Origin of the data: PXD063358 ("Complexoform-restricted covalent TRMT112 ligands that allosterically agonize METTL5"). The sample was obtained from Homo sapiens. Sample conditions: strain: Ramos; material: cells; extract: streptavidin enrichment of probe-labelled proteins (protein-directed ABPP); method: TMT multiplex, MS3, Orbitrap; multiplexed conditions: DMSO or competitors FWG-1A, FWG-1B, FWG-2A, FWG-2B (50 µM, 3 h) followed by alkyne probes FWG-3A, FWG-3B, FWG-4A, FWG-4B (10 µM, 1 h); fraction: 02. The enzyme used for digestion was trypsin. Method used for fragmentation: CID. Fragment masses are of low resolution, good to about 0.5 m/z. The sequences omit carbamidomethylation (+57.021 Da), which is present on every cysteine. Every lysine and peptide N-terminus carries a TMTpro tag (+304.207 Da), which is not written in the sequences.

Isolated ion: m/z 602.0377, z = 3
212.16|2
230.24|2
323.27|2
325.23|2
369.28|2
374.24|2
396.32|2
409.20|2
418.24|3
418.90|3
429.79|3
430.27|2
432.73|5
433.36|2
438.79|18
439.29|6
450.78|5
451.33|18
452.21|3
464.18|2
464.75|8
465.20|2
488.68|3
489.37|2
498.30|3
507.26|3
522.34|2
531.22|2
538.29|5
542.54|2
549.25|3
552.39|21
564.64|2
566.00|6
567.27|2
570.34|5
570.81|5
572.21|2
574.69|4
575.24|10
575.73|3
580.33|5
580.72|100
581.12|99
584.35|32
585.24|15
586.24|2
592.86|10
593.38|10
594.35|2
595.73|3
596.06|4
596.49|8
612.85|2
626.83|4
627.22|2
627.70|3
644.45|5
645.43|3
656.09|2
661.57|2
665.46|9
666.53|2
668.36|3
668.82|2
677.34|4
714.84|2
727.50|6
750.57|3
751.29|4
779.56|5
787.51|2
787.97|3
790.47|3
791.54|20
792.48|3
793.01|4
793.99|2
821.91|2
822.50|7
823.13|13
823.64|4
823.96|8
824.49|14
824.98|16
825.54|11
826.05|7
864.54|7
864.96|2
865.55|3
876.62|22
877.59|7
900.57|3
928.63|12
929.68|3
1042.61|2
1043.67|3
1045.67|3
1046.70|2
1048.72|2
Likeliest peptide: LLLM[Oxidation]HPNLTK [99%]
Mods: oxidation on M4
Formula: C70[13C]14H144N16[15N]4O20S
Precursor error: -1.4 ppm
Backbone bonds with an ion: 8 of 9
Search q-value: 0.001
Source protein: Transmembrane protein 214 (TMEM214, Q6NUQ4)
Taxon: Homo sapiens
Precursor neutral mass: 1803.091 Da
Marked peaks:
| m/z | ion |
|---|---|
| 451.33 | y(1) |
| 552.39 | y(2) |
| 665.46 | y(3) |
| 779.56 | y(4) |
| 876.62 | y(5) |
| 438.79 | y(5)^2+ |
| 580.72 | y(7)^2+ |
| 418.24 | b(1) |
| 644.45 | b(3) |
| 791.54 | b(4) |
| 928.63 | b(5) |
| 464.75 | b(5)^2+ |
| 570.34 | b(7)^2+ |
| 452.21 | y(1) isotope |
| 666.53 | y(3) isotope |
| 792.48 | b(4) isotope |
| 877.59 | y(5) isotope |
| 929.68 | b(5) isotope |